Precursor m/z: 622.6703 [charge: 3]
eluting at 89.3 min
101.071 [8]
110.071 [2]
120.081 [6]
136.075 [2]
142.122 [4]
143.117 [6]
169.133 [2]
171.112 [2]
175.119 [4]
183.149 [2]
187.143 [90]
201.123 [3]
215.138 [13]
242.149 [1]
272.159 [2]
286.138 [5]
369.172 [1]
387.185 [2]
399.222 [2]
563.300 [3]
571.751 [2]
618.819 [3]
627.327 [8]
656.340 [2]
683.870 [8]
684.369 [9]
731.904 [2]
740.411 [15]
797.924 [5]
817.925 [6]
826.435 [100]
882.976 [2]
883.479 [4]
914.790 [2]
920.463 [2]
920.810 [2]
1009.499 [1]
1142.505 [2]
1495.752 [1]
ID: TIGDLLQVLQEMGHRR
Estimated confidence: 0.99
Modified residues: none
Mass error: -2.7 ppm
Protein's organism: Homo sapiens
Observed mass: 1864.989 Da
Order taken from the database: V8-E11, M12-R15
Fragment matches: y(14)²⁺ (826.435) | a(2) (187.143) | y(12)²⁺ (740.411) | b(2) (215.138) | y(11)²⁺+i (684.369) | Q immonium (101.071) | y(11)²⁺ (683.870) | y(10)²⁺ (627.327) | y(14)-NH3²⁺ (817.925) | IG-CO internal (143.117) | y(13)²⁺ (797.924) | IGD internal (286.138) | y(1) (175.119) | y(9)²⁺ (563.300) | y(10)-NH3²⁺ (618.819) | y(5) (656.340) | IGDL internal (399.222) | IG internal (171.112) | y(12)-NH3²⁺ (731.904) | b(4) (387.185) | y(15)²⁺ (882.976) | b(3) (272.159) | H immonium (110.071) | LQ internal (242.149) | y(8)-NH3 (1009.499) | b(4)-H2O (369.172)

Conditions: Origin (species): Homo sapiens. Recorded for this sample: extract: whole proteome; method: triplex SILAC (light/medium/heavy), basic reversed-phase fractionation, Q Exactive; silac mix: light lenalidomide 1 uM, medium lenalidomide 10 uM, heavy DMSO; fraction: 12. enzyme=trypsin. MS/MS fragmentation: HCD.